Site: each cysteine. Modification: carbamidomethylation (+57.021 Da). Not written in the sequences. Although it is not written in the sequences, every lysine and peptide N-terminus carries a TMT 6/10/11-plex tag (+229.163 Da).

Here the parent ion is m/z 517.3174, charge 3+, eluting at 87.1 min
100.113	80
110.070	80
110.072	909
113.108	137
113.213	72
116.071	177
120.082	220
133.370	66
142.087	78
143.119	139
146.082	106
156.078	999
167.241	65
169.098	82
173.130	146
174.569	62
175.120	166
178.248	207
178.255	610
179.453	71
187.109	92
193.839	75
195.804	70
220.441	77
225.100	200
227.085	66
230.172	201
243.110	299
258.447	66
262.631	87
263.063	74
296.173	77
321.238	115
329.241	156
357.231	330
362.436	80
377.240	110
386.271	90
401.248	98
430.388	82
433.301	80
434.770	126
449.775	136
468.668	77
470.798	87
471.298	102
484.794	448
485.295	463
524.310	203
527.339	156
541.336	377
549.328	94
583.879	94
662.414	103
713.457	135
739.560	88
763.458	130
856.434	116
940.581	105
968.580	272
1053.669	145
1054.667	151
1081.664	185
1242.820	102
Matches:
1) RLVDSPAIILSH, probability 99%
Mods: only the fixed ones
Elemental formula: C67[13C]4H121N18[15N]O19
Calculated monoisotopic mass: 1548.9191 Da
Error: +7.3 ppm
Matched intensity: 49%
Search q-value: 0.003
Precursor neutral mass: 1548.930 Da
Specificity: one end was not made by the enzyme
Stretches of unproven order: L2-D4, S5-A7
Ion assignments: {"110.072": "Imm-H", "156.078": "y1", "225.100": "y2-18", "230.172": "intact tag", "243.110": "y2", "357.231": "b4^2", "386.271": "b1", "484.794": "b7^2", "485.295": "b7^2+i", "541.336": "b8^2", "713.457": "b4", "940.581": "a7", "968.580": "b7", "1053.669": "a8", "1054.667": "a8+i", "1081.664": "b8"}

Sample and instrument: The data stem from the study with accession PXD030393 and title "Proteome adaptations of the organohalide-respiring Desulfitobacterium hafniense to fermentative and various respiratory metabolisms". Sampled organism(s): Desulfitobacterium hafniense DCB-2. Sample conditions: strain: DCB-2; material: cells; extract: OFF-Gel peptide fraction; fraction: 10. Protein digestion was performed with trypsin. Mass spectrometer Orbitrap Fusion Lumos, fragmentation HCD.